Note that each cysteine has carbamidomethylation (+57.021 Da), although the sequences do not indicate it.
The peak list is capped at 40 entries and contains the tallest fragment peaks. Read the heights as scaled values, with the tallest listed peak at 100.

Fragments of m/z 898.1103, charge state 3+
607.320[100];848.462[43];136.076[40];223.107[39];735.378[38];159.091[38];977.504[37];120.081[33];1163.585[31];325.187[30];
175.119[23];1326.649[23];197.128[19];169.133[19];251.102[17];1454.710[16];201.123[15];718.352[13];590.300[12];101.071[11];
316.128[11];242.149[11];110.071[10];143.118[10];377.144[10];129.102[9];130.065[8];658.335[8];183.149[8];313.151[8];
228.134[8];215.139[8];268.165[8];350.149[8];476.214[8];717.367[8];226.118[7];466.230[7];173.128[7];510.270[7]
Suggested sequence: SYSGVSLFSNPVQYWEIQPSTFR (0.90)
Modifications: none
Mass error: +4.5 ppm
Matched intensity: 88%
Backbone bonds with an ion: 10 of 22
Protein's organism: Homo sapiens
Interpreted peaks:
Imm-Q: 101.071
Imm-F: 120.081
Imm-Y: 136.076
Imm-W: 159.091
int PV-CO: 169.133
int SL-CO: 173.128
y1: 175.119
int PV: 197.128
int SL: 201.123
a2: 223.107
int QP: 226.118
int VQ: 228.134
int IQ: 242.149
b2: 251.102
int QPS: 313.151
int WE: 316.128
int PVQ: 325.187
int YW: 350.149
b4-H2O: 377.144
b5-H2O: 476.214
y4: 510.270
y5: 607.320
y6-H2O: 717.367
y6-NH3: 718.352
y6: 735.378
y7: 848.462
y8: 977.504
y9: 1163.585
y10: 1326.649
y11: 1454.710

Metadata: The sample was obtained from Homo sapiens. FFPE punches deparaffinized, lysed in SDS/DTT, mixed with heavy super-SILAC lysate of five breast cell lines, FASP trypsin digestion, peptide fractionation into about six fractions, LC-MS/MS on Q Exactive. Experimental condition: material: breast tumour tissue (FFPE) spiked with super-SILAC mix. Dissociation method: HCD.